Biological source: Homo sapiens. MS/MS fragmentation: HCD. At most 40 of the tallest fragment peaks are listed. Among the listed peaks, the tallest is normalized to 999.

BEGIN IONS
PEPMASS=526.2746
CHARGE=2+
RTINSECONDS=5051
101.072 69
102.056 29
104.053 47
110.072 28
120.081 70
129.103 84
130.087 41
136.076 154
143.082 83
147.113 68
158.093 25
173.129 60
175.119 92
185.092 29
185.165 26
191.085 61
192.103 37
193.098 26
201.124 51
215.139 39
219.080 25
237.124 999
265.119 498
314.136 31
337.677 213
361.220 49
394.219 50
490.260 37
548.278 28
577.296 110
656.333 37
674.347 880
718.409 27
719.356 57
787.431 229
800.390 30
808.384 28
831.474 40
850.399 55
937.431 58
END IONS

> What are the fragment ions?
175.12 y1; 361.22 y3; 490.26 y4; 577.30 y5; 674.35 y6; 337.68 y6++; 787.43 y7; 394.22 y7++; 265.12 b2; 158.09 y1-NH3; 656.33 y6-H2O; 237.12 a2; 185.09 int PS; 314.14 int PSQ(+0.98); 136.08 immonium Y

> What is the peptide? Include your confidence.
TYLPSQ(+0.98)VSR (confidence 99%)

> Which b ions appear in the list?
b2.

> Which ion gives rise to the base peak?
Peak m/z 237.124 -> a2: the first 2 residues (TY), charge 1+, minus CO.

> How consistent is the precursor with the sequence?
Theory gives m/z 526.2746; the error is then +0.1 ppm.

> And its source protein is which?
Coatomer subunit beta' (COPB2, P35606), residues 760 to 768.